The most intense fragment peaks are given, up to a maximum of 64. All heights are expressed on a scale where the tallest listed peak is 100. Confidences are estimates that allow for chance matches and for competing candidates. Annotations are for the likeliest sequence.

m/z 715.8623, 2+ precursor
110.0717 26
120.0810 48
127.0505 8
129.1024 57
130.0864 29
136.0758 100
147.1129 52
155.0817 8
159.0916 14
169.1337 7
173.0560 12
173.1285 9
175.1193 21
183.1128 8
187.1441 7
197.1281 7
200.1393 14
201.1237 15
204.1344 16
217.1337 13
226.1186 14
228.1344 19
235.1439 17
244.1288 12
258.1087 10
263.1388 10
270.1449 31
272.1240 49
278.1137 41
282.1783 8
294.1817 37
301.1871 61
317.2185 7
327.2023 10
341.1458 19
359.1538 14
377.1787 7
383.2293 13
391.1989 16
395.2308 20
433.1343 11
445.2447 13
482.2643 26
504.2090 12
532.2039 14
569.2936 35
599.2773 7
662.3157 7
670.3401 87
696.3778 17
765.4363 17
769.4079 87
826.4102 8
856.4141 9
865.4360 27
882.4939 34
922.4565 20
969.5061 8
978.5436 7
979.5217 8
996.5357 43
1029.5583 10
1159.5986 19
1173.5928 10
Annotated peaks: 147.11 y1, 294.18 y2, 395.23 y3, 482.26 y4, 569.29 y5, 670.34 y6, 769.41 y7, 882.49 y8, 996.54 y9, 1159.60 y10, 173.06 b2, 272.12 b3, 662.32 b6, 129.10 y1-H2O, 130.09 y1-NH3, 532.20 b5-NH3, 244.13 a3, 173.13 int. VT-CO, 183.11 int. VT-H2O, 200.14 int. NL-CO, 201.12 int. VT, 228.13 int. NL, 235.14 int. VY-CO, 263.14 int. VY, 278.11 int. YN, 327.20 int. NLV, 391.20 int. YNL, 120.08 imm. F, 136.08 imm. Y
Best match: GDVYNLVTSSTFK - very strong
Modifications: none; Monoisotopic mass: 1429.7089 Da; Precursor mass error: +0.8 ppm; Bonds covered: 11 of 12; Observed mass: 1429.710 Da; Termini: one end was not made by the enzyme; Order not shown by the fragments: G1-D2

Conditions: Species in the dataset: Spodoptera frugiperda and Trichoplusia ni. Cell pellets lysed by sonication in RapiGest, reduced/alkylated, TCA precipitated, LysC/trypsin digested, HLB desalted, offline high-pH RP fractionation into 10 pooled fractions; nanoLC-MS/MS DDA HCD on Orbitrap Fusion Lumos. Sample conditions: strain: Sf21; material: cells; extract: tryptic peptides, high pH reversed-phase prefractionated; method: MaxQuant Andromeda peak list, HCD FTMS. Protease: trypsin. Note that fragments of known charge are reported as if singly charged.